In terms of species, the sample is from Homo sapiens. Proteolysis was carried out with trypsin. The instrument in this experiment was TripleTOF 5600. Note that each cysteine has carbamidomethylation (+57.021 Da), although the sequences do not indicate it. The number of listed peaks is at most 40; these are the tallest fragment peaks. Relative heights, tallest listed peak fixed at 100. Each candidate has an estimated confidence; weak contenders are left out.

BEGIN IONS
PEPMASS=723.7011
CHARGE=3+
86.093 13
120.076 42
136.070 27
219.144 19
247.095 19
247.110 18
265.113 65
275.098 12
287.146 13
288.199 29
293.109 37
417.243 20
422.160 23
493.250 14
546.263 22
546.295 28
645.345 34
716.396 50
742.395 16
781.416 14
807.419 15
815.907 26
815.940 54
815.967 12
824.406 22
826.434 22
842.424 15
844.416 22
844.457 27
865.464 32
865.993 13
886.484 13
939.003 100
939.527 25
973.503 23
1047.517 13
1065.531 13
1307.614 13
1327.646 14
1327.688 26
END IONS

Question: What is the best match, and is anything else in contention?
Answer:
1. EYFVFRPGSIEQAVEEIR: 0.99

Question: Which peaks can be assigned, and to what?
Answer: b2-H2O (275.098), y2 (288.199), b2 (293.109), y3 (417.243), y4 (546.295), y5 (645.345), y6 (716.396), y13(2+) (742.395), y14-NH3(2+) (807.419), y14(2+) (815.940), b6-H2O (824.406), y7-H2O (826.434), b6 (842.424), y7 (844.457), y15(2+) (865.464), y16(2+) (939.003), y8 (973.503), b9-H2O (1065.531), y12 (1327.688)

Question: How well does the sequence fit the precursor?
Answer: The error is -4.0 ppm relative to the theoretical m/z of 723.7040.

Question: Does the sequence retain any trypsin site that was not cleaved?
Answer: No, none.